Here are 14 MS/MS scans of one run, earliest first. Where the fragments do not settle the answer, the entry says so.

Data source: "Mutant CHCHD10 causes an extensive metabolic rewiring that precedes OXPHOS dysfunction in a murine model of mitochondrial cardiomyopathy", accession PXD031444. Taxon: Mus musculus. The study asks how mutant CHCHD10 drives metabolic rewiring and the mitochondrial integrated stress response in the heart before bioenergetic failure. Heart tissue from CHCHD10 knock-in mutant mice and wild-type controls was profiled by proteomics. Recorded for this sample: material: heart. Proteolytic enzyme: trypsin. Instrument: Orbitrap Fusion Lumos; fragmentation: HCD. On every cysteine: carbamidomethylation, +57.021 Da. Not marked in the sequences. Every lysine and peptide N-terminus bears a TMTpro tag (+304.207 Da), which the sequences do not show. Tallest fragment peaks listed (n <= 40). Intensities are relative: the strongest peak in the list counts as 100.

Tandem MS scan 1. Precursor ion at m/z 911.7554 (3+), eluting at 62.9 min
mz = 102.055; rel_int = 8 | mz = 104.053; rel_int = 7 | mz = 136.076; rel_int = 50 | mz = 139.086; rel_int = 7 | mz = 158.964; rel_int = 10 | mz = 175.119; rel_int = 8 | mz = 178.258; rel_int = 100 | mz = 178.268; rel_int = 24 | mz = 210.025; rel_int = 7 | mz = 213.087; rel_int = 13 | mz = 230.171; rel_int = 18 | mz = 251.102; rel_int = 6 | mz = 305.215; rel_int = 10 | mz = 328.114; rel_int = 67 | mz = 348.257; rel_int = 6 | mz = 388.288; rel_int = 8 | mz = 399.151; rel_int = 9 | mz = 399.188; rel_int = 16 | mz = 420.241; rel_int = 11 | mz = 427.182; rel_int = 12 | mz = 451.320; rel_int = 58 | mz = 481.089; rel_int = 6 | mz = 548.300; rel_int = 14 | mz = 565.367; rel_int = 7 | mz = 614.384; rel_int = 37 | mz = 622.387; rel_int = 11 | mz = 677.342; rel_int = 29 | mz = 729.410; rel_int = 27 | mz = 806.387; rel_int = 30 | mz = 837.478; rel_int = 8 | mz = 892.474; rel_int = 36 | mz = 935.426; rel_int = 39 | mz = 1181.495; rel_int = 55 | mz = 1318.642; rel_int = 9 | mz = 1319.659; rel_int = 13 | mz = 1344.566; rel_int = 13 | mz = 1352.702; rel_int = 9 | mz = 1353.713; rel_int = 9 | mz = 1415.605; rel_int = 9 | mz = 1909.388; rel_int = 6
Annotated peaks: 451.320 y1+, 614.384 y2+, 729.410 y3+, 892.474 y4+, 1318.642 y8+, 420.241 b1+, 548.300 b2+, 677.342 b3+, 806.387 b4+, 935.426 b5+, 1181.495 b7+, 1344.566 b8+, 1415.605 b9+, 213.087 int(PD), 328.114 int(PDD), 399.151 int(APDD), 427.182 int(PDDV), 102.055 immonium E, 104.053 immonium M, 136.076 immonium Y, 305.215 tag ion
Proposed sequence: DQEEEMDYAPDDVYDYK
Reliability: 99%
Molecular formula: C107[13C]14H175N21[15N]4O44S; Mass error: +5.4 ppm

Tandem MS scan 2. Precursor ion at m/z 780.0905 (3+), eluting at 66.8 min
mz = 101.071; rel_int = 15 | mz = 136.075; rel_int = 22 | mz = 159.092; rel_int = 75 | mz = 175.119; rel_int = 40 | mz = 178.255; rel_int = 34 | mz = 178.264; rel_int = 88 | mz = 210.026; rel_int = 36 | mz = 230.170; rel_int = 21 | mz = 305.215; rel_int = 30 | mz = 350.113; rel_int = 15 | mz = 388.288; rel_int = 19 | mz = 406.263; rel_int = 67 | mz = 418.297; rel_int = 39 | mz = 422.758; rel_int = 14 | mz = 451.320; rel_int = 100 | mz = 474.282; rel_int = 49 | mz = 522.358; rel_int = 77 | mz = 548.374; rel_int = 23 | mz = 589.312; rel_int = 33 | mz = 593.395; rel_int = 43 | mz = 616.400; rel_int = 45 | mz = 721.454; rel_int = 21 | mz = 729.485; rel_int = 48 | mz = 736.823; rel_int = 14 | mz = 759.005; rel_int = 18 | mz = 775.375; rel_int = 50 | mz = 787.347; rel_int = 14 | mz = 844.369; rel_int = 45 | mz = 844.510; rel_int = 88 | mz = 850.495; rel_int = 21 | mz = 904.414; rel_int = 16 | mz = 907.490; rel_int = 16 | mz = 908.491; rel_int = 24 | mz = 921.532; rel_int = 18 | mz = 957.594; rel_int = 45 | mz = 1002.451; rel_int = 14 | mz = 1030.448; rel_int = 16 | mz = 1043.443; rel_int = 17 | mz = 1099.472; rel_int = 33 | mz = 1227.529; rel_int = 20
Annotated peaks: 451.320 y1+, 522.358 y2+, 593.395 y3+, 721.454 y4+, 850.495 y5+, 921.532 y6+, 406.263 b1+, 616.400 b3+, 729.485 b4+, 844.510 b5+, 957.594 b6+, 101.071 immonium Q, 305.215 tag ion
Proposed sequence: TPLIDLCDGQAEQAAK
Reliability: 99%
Molecular formula: C88[13C]14H170N22[15N]4O33S; Mass error: +0.1 ppm

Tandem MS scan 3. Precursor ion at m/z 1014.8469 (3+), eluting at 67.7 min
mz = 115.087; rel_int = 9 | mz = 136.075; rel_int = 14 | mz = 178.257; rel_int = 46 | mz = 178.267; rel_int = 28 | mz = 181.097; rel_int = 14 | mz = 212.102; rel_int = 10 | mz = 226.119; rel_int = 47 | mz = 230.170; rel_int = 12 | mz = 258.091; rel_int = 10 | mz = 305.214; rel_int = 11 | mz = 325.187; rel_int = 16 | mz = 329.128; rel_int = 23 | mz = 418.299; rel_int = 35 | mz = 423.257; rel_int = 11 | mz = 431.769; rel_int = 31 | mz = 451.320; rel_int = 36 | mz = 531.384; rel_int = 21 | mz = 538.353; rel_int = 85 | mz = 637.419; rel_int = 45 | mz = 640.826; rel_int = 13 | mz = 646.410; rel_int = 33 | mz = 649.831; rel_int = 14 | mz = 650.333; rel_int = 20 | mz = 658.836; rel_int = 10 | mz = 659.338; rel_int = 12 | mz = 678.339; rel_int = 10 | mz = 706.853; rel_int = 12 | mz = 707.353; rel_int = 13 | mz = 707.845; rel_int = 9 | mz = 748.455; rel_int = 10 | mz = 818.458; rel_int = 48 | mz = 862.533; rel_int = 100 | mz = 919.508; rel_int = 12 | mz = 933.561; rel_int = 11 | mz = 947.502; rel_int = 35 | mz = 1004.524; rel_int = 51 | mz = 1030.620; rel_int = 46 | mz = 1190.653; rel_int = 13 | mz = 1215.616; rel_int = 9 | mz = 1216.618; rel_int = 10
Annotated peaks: 451.320 y1+, 538.353 y2+, 637.419 y3+, 862.533 y5+, 431.769 y5++, 933.561 y6+, 1030.620 y7+, 1190.653 y8+, 418.299 b1+, 531.384 b2+, 646.410 b3+, 818.458 b5+, 947.502 b6+, 1004.524 b7+, 1215.616 b9+, 748.455 y4-NH3+, 423.257 y5-NH3++, 919.508 a6+, 212.102 int(PN), 226.119 int(PQ), 258.091 int(CP), 325.187 int(PQV), 329.128 int(CPA), 136.075 immonium Y, 305.214 tag ion, 1216.618 b9+ M+1
Proposed sequence: LLDGDEGPNTGGMGAYCPAPQVSK
Reliability: 99%
Molecular formula: C118[13C]14H210N30[15N]4O43S2; Mass error: +3.5 ppm

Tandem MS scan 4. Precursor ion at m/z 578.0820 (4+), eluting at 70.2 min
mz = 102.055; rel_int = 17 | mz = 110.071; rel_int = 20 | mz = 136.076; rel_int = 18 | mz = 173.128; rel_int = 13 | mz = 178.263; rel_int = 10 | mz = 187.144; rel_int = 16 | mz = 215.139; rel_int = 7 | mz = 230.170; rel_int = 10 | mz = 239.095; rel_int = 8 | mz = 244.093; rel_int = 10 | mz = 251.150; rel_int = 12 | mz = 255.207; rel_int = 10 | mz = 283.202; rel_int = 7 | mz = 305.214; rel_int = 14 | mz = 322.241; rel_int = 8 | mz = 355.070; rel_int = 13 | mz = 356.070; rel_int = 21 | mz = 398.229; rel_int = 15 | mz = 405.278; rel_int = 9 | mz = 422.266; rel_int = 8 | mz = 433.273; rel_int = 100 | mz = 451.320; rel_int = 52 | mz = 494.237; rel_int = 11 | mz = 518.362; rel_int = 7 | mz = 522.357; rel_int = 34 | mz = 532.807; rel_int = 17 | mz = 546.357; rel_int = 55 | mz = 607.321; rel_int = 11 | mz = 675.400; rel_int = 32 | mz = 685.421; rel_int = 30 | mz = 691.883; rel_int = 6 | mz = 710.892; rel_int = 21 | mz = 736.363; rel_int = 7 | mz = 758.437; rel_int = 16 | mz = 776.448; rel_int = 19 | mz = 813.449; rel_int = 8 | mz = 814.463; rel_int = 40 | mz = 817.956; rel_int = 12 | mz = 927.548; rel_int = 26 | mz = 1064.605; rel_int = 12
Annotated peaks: 451.320 y1+, 522.357 y2+, 685.421 y3+, 814.463 y4+, 927.548 y5+, 1064.605 y6+, 532.807 y6++, 710.892 y9++, 817.956 y11++, 433.273 b1+, 546.357 b2+, 675.400 b3+, 776.448 b4+, 691.883 b9++, 758.437 b4-H2O+, 405.278 a1+, 518.362 a2+, 187.144 int(TI-CO), 215.139 int(TI), 244.093 int(DQ), 251.150 int(LH), 494.237 int(DQLH), 102.055 immonium E, 110.071 immonium H, 136.076 immonium Y, 305.214 tag ion
Proposed sequence: QLETIDQLHLEYAK
Reliability: 99%
Molecular formula: C92[13C]14H171N21[15N]4O31; Mass error: +2.8 ppm

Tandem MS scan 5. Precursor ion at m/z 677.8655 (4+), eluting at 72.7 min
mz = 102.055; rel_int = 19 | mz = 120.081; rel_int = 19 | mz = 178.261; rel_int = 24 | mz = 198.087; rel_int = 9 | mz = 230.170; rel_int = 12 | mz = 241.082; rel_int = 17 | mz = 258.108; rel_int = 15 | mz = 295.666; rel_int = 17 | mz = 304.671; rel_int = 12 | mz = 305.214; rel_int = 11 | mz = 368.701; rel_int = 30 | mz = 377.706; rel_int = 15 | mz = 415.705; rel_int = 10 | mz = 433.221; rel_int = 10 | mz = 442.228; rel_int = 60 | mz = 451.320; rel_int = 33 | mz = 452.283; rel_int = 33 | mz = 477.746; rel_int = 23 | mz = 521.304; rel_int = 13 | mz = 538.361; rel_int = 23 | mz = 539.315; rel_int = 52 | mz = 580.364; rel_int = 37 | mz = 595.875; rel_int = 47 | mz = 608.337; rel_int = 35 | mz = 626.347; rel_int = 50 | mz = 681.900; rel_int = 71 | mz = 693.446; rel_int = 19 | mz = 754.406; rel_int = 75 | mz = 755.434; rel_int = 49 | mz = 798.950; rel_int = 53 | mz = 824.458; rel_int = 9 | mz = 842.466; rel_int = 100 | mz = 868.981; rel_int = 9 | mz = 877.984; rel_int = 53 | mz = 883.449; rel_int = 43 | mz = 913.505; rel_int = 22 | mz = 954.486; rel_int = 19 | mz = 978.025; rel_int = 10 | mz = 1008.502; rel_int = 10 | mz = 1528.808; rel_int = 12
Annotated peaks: 451.320 y1+, 580.364 y2+, 693.446 y3+, 538.361 y6++, 595.875 y7++, 681.900 y9++, 755.434 y10++, 798.950 y11++, 842.466 y12++, 877.984 y13++, 913.505 y14++, 978.025 y15++, 452.283 b1+, 539.315 b2+, 626.347 b3+, 754.406 b4+, 883.449 b5+, 954.486 b6+, 1008.502 b16++, 868.981 y13-H2O++, 521.304 b2-H2O+, 608.337 b3-H2O+, 258.108 int(QE), 102.055 immonium E, 120.081 immonium F, 305.214 tag ion
Proposed sequence: FSSQEAASSFGDDRLLIEK
Reliability: 99%
Molecular formula: C107[13C]14H192N26[15N]4O39; Mass error: +0.5 ppm

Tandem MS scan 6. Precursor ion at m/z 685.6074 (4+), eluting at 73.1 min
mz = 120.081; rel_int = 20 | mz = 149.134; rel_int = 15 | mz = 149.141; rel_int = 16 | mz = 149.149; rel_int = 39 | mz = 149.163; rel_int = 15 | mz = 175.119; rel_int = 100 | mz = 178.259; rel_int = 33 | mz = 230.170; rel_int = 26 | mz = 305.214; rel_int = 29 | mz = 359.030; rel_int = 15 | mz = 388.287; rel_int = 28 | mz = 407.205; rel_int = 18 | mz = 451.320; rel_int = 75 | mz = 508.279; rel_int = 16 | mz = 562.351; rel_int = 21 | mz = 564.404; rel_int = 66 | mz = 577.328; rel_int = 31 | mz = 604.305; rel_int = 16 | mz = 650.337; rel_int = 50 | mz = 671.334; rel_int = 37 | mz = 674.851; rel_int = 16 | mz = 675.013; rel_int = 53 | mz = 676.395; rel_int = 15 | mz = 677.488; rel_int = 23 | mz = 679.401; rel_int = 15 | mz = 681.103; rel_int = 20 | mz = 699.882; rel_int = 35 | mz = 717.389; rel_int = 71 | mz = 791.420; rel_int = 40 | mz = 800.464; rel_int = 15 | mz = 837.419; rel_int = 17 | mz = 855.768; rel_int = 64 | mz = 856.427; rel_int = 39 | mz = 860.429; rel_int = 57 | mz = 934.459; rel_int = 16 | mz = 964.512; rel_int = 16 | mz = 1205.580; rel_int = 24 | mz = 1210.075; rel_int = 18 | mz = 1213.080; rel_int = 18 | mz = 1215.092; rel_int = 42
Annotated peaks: 175.119 y1+, 650.337 y18+++, 577.328 b4+, 676.395 b5+, 791.420 b6+, 681.103 precursor-H2O++++, 305.214 tag ion
Proposed sequence: GTGGVDTAAVADVYDISNIDRIGR
Reliability: 60%
Could also be: other, probability 40%

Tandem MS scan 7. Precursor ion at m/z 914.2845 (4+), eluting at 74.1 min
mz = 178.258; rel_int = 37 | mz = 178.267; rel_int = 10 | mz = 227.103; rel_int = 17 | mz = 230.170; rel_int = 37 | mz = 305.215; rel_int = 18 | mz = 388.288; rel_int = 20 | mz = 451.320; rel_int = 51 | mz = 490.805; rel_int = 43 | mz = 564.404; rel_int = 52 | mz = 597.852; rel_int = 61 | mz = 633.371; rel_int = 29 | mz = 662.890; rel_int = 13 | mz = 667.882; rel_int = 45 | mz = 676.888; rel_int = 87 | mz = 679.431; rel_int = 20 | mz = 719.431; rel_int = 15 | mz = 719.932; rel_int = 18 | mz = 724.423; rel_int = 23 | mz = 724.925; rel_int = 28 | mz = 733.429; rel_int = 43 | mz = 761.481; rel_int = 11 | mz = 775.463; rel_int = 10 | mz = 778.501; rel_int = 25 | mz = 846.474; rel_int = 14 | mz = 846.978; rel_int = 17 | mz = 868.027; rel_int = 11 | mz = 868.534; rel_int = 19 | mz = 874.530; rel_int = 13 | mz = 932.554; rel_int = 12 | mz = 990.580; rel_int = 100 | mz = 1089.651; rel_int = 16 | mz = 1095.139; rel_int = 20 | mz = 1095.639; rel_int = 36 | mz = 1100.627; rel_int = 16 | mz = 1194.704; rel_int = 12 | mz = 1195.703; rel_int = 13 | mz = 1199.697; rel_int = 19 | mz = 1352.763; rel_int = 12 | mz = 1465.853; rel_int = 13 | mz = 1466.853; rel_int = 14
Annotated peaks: 451.320 y1+, 564.404 y2+, 679.431 y3+, 778.501 y4+, 990.580 y6+, 1089.651 y7+, 761.481 y8++, 868.027 y11++, 932.554 y12++, 1095.139 y15++, 490.805 b4++, 1194.704 b6+, 597.852 b6++, 633.371 b7++, 1352.763 b8+, 676.888 b8++, 1465.853 b9+, 733.429 b9++, 846.474 b11++, 667.882 b8-H2O++, 724.423 b9-H2O++, 227.103 int(PE), 305.215 tag ion, 724.925 b9-H2O++ M+1, 846.978 b11++ M+1, 868.534 y11++ M+1, 1095.639 y15++ M+1, 1195.703 b6+ M+1, 1466.853 b9+ M+1
Proposed sequence: GKADVDASLPEVEGGVKVPDVDIK
Reliability: 99%
Molecular formula: C138[13C]28H277N31[15N]8O50; Mass error: +1.5 ppm

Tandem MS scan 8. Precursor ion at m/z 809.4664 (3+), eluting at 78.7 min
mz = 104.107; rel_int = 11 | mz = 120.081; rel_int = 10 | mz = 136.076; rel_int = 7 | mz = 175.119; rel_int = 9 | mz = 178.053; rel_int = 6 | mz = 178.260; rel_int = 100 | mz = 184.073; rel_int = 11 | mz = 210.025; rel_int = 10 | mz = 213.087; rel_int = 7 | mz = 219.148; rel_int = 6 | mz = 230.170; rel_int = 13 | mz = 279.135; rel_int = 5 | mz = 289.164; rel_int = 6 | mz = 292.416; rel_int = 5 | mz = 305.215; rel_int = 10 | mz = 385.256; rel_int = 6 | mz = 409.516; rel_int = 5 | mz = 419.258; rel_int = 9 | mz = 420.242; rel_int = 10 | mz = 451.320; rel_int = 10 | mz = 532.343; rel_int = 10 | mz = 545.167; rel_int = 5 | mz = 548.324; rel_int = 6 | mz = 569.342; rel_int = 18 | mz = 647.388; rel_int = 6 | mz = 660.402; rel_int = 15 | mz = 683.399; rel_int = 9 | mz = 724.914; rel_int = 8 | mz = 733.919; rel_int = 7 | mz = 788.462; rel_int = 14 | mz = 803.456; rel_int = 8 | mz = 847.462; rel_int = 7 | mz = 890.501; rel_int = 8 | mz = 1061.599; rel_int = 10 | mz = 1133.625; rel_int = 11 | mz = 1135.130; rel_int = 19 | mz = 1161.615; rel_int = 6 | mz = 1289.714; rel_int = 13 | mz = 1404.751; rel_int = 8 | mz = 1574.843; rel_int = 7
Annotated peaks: 175.119 y1+, 385.256 y3+, 548.324 y4+, 647.388 y5+, 847.462 y7+, 1061.599 y9+, 1289.714 y11+, 1404.751 y12+, 1574.843 y14+, 420.242 b1+, 569.342 b5++, 683.399 b7++, 733.919 b8++, 890.501 b11++, 724.914 b8-H2O++, 803.456 precursor-H2O+++, 136.076 immonium Y, 305.215 tag ion
Proposed sequence: DKGIDVETIAEVYPIR
Reliability: 99%
Molecular formula: C97[13C]14H182N22[15N]4O33; Mass error: +2.5 ppm

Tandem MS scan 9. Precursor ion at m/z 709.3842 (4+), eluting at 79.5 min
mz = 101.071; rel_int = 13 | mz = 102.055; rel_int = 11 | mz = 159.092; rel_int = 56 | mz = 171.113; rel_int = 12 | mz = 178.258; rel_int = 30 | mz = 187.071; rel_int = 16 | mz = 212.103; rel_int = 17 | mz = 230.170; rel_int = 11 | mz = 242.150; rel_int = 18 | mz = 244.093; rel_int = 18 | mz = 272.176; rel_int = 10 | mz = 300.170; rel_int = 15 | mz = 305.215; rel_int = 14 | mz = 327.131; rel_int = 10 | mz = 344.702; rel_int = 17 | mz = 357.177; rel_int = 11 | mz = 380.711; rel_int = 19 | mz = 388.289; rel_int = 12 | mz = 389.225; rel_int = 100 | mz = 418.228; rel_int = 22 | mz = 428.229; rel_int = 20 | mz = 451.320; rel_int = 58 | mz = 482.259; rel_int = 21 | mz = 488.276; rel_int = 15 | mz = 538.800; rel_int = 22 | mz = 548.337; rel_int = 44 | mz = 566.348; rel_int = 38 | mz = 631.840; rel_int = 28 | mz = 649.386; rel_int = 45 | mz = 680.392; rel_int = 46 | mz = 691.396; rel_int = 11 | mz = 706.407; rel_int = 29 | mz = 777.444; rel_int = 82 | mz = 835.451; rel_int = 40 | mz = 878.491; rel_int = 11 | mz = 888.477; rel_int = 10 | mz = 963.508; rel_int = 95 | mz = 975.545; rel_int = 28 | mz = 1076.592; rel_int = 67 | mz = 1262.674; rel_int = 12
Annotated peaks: 451.320 y1+, 566.348 y2+, 680.392 y3+, 777.444 y4+, 389.225 y4++, 878.491 y5+, 975.545 y6+, 488.276 y6++, 548.337 b3+, 649.386 b4+, 706.407 b5+, 835.451 b6+, 963.508 b7+, 1076.592 b8+, 1262.674 b9+, 380.711 y4-NH3++, 187.071 int(GE), 212.103 int(PN), 242.150 int(QI), 244.093 int(NE), 272.176 int(IW-CO), 300.170 int(IW), 327.131 int(PND), 357.177 int(INE), 428.229 int(QIW), 101.071 immonium Q, 102.055 immonium E, 159.092 immonium W, 305.215 tag ion
Proposed sequence: SGVTGEQIWLQINEPTPNDK
Reliability: 99%
Molecular formula: C113[13C]14H202N28[15N]4O40; Mass error: -1.1 ppm

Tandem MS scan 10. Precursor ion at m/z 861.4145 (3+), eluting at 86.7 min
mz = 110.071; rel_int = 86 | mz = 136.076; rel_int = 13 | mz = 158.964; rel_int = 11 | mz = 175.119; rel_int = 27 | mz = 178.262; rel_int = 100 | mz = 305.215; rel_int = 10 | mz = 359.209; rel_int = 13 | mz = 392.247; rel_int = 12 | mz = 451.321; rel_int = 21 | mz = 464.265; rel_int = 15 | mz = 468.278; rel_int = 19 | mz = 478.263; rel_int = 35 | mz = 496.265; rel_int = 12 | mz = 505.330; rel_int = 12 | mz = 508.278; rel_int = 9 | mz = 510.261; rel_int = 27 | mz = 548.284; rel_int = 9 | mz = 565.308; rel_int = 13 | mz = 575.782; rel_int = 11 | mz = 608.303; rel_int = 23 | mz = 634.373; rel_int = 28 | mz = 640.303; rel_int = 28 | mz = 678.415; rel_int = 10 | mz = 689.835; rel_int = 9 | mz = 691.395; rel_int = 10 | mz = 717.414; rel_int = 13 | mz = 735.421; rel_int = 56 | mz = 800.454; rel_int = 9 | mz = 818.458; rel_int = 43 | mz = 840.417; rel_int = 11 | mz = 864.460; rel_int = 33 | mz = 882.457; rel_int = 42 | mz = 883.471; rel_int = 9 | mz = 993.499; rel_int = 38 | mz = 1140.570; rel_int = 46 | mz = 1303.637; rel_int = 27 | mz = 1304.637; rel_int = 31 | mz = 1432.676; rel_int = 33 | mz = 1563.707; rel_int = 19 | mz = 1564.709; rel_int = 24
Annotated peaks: 175.119 y1+, 565.308 y4+, 864.460 y7+, 993.499 y8+, 1140.570 y9+, 1303.637 y10+, 1432.676 y11+, 1563.707 y12+, 392.247 b1+, 505.330 b2+, 634.373 b3+, 735.421 b4+, 882.457 b5+, 510.261 b6++, 575.782 b7++, 640.303 b8++, 548.284 y4-NH3+, 717.414 b4-H2O+, 818.458 b5-CH4SO+, 110.071 immonium H, 136.076 immonium Y, 305.215 tag ion, 1304.637 y10+ M+1, 1564.709 y12+ M+1
Proposed sequence: SIETM[+15.9949]HMEYFEEAVNYLR
Reliability: 99%
Molecular formula: C108[13C]7H173N25[15N]2O36S2; Mass error: +2.4 ppm

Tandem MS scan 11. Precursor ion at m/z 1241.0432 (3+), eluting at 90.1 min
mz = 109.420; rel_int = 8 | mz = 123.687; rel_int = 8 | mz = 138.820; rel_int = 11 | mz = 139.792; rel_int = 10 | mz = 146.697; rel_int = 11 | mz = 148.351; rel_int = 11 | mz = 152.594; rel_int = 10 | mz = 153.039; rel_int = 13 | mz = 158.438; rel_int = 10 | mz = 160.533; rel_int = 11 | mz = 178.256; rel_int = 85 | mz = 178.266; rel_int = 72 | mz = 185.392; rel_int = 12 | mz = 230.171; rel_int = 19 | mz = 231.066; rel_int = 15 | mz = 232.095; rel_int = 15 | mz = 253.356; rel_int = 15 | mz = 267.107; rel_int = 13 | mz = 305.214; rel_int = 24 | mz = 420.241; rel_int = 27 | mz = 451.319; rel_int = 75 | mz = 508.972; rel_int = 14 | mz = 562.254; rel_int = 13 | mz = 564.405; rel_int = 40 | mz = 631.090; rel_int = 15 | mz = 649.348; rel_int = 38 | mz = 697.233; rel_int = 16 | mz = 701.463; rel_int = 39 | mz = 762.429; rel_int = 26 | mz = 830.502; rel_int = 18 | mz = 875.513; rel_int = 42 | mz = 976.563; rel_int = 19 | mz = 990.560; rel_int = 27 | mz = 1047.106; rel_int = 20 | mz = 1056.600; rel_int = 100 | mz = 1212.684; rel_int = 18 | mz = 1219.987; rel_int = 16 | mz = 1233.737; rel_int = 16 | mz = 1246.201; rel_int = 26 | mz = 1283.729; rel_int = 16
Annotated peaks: 451.319 y1+, 564.405 y2+, 701.463 y3+, 830.502 y4+, 1056.600 y6+, 1212.684 y8+, 420.241 b1+, 649.348 b3+, 762.429 b4+, 875.513 b5+, 976.563 b6+, 990.560 b12++, 1047.106 b13++, 1283.729 b18++, 1246.201 b17-H2O++, 267.107 int(EH), 305.214 tag ion
Proposed sequence: DTQLITVDEKLDITTLTGVPEEHIK
Reliability: 99%
Molecular formula: C147[13C]21H281N33[15N]6O53; Mass error: +1.6 ppm

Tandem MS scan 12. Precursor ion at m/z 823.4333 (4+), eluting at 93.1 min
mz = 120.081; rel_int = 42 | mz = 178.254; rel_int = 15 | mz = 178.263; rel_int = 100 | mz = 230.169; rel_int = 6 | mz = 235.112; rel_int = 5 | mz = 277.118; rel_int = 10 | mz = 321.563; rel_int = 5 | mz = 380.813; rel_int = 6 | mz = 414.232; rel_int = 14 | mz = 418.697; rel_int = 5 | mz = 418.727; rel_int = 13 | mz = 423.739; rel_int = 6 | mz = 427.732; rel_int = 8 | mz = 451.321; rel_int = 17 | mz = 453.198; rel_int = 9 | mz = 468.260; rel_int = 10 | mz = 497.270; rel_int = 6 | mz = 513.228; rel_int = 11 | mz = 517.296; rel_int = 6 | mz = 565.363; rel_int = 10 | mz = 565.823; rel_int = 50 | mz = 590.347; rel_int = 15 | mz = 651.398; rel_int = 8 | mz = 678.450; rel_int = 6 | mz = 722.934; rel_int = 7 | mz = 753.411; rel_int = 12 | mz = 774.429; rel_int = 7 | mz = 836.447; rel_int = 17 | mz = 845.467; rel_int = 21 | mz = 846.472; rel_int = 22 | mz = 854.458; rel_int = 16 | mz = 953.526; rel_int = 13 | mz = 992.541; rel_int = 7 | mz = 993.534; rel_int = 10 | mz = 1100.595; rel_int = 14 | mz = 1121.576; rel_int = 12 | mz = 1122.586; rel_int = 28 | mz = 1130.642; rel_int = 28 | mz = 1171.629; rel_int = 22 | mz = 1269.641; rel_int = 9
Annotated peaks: 451.321 y1+, 565.363 y2+, 678.450 y3+, 517.296 y6++, 1130.642 y7+, 565.823 y7++, 1269.641 y20++, 590.347 b3+, 753.411 b4+, 854.458 b5+, 953.526 b6+, 1100.595 b7+, 1171.629 b8+, 836.447 b5-H2O+, 453.198 int(PPEE), 513.228 int(PTNEA), 120.081 immonium F
Proposed sequence: EGVYTVFAPTNEAFQAMPPEELNK
Reliability: 90%
Molecular formula: C137[13C]14H230N30[15N]4O45S; Mass error: +6.5 ppm

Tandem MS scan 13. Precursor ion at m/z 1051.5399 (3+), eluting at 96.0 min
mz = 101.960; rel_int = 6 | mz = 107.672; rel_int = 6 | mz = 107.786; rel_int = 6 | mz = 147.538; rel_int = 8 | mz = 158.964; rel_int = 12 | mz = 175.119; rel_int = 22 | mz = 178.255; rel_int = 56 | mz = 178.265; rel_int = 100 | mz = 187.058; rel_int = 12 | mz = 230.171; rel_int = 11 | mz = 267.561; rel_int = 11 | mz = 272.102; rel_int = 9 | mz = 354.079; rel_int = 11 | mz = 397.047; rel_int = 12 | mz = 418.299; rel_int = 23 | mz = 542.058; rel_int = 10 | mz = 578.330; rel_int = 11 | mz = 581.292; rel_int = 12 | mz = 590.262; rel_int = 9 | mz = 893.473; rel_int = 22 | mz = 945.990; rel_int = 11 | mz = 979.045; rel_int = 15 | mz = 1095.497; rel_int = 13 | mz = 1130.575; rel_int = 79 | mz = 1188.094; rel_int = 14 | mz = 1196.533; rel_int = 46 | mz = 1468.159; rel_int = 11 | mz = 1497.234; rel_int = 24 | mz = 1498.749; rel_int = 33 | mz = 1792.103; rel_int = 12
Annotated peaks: 175.119 y1+, 581.292 y5+, 1095.497 y10+, 1196.533 y11+, 1130.575 y21++, 1188.094 y22++, 418.299 b1+, 578.330 b2+, 893.473 b5+, 979.045 b15++, 590.262 y11-NH3++
Proposed sequence: ICTVDGIPARLDILDTAGQEEFGAMR
Reliability: 90%
Molecular formula: C129[13C]7H223N35[15N]2O44S2; Mass error: +0.4 ppm

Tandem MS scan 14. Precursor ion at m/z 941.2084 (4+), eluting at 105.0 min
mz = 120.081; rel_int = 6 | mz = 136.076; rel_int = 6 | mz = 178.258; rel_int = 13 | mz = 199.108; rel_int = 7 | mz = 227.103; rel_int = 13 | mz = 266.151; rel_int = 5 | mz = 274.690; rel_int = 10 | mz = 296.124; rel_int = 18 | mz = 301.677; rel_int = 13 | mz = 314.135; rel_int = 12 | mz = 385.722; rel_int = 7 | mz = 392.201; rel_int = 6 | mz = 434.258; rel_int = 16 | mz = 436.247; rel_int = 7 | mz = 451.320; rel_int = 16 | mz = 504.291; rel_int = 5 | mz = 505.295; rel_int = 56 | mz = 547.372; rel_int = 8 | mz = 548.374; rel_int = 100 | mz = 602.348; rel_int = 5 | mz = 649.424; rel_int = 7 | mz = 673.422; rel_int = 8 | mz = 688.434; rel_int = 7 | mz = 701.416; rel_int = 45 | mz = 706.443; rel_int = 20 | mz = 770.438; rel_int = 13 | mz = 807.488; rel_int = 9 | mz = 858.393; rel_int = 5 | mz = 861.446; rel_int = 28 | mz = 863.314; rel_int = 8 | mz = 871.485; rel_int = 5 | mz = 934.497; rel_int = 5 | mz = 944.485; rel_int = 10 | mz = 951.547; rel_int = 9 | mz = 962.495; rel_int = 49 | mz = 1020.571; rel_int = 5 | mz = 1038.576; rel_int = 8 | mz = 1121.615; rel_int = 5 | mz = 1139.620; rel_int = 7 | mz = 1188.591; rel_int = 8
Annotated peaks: 451.320 y1+, 548.374 y2+, 274.690 y2++, 649.424 y3+, 706.443 y4+, 807.488 y5+, 951.547 y7+, 1038.576 y8+, 1139.620 y9+, 434.258 b1+, 505.295 b2+, 602.348 b3+, 701.416 b4+, 861.446 b5+, 962.495 b6+, 1188.591 b8+, 688.434 y4-H2O+, 1020.571 y8-H2O+, 1121.615 y9-H2O+, 944.485 b6-H2O+, 673.422 a4+, 934.497 a6+, 199.108 int(TP), 227.103 int(PE), 296.124 int(PES-H2O), 314.135 int(PES), 392.201 int(MLF), 120.081 immonium F, 136.076 immonium Y
Proposed sequence: EAPVCTPESMSSEDMLFMLYTSGSTGTPK
Reliability: 99%
Molecular formula: C149[13C]14H259N33[15N]4O55S4; Mass error: +5.4 ppm